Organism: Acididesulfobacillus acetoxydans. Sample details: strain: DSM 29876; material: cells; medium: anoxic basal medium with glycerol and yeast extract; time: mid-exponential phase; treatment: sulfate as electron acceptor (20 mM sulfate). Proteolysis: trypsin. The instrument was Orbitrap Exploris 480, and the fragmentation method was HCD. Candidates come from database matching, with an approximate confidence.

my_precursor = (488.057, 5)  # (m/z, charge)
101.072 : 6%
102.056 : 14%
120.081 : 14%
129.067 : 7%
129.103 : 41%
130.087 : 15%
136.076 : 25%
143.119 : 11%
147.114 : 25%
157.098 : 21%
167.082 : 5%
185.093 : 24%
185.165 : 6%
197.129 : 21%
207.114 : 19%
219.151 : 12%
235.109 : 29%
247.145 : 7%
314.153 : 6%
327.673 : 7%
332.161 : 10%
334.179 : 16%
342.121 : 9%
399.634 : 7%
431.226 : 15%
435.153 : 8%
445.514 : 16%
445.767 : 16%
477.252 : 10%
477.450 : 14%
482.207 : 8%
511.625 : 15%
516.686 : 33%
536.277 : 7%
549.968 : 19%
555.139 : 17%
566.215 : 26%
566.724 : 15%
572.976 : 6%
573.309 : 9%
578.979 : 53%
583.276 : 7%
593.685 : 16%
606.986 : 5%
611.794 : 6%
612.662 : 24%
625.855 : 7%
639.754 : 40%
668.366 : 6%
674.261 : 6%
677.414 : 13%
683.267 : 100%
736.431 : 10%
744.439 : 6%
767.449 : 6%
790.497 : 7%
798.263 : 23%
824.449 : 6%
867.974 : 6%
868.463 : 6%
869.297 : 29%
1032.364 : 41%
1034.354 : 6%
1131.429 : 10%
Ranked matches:
1. QIEETTSDFDREKLQERLAK (confidence 0.90)
Chemical formula: C103H170N30O38 | Calculated monoisotopic mass: 2435.2292 Da | Residues whose order the peaks leave open: Q1-T5, F9-L14, Q15-A19
Fragment annotation:
101.072 : 6% = a(1)
102.056 : 14% = imm E
120.081 : 14% = imm F
129.067 : 7% = n/a
129.103 : 41% = y(1)-H2O
130.087 : 15% = y(1)-NH3
136.076 : 25% = n/a
143.119 : 11% = n/a
147.114 : 25% = y(1)
157.098 : 21% = n/a
167.082 : 5% = n/a
185.093 : 24% = n/a
185.165 : 6% = n/a
197.129 : 21% = n/a
207.114 : 19% = n/a
219.151 : 12% = n/a
235.109 : 29% = n/a
247.145 : 7% = n/a
314.153 : 6% = n/a
327.673 : 7% = n/a
332.161 : 10% = n/a
334.179 : 16% = n/a
342.121 : 9% = n/a
399.634 : 7% = n/a
431.226 : 15% = n/a
435.153 : 8% = n/a
445.514 : 16% = n/a
445.767 : 16% = n/a
477.252 : 10% = n/a
477.450 : 14% = n/a
482.207 : 8% = n/a
511.625 : 15% = y(12)+++
516.686 : 33% = n/a
536.277 : 7% = n/a
549.968 : 19% = y(13)+++
555.139 : 17% = n/a
566.215 : 26% = n/a
566.724 : 15% = n/a
572.976 : 6% = n/a
573.309 : 9% = n/a
578.979 : 53% = y(14)+++
583.276 : 7% = b(5)-H2O
593.685 : 16% = n/a
606.986 : 5% = n/a
611.794 : 6% = n/a
612.662 : 24% = y(15)+++
625.855 : 7% = n/a
639.754 : 40% = n/a
668.366 : 6% = n/a
674.261 : 6% = n/a
677.414 : 13% = n/a
683.267 : 100% = n/a
736.431 : 10% = n/a
744.439 : 6% = y(6)
767.449 : 6% = n/a
790.497 : 7% = n/a
798.263 : 23% = n/a
824.449 : 6% = y(13)++
867.974 : 6% = n/a
868.463 : 6% = n/a
869.297 : 29% = n/a
1032.364 : 41% = n/a
1034.354 : 6% = n/a
1131.429 : 10% = n/a